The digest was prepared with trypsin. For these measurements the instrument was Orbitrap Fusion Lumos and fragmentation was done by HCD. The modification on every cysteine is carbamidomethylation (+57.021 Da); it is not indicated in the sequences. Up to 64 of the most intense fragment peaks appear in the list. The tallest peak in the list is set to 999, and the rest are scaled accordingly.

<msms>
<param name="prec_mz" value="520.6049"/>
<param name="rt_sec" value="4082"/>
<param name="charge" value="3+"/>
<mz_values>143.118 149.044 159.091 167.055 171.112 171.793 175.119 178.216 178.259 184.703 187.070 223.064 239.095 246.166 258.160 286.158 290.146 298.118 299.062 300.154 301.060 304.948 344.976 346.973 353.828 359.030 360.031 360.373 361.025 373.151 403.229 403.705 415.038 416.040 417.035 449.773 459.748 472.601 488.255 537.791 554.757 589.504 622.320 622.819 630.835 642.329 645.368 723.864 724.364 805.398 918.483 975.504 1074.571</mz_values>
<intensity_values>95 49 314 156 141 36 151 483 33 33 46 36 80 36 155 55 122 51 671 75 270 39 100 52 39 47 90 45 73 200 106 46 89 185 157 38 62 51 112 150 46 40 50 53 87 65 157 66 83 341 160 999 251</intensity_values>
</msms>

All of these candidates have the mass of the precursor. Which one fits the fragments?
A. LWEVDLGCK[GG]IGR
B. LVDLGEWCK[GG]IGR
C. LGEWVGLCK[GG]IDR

C (LGEWVGLCK[GG]IDR).

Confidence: 0.99
Annotated peaks:
  143.118 a2
  159.091 immonium W
  171.112 b2
  175.119 y1
  187.070 internal GE
  290.146 y2
  300.154 b3
  373.151 internal GEW
  403.229 y3
  459.748 y6++
  488.255 y7++
  537.791 y8++
  622.320 y9-NH3++
  622.819 y9-NH3++ isotope
  630.835 y9++
  642.329 b6
  645.368 y4
  723.864 y11++
  724.364 y11++ isotope
  805.398 y5
  918.483 y6
  975.504 y7
  1074.571 y8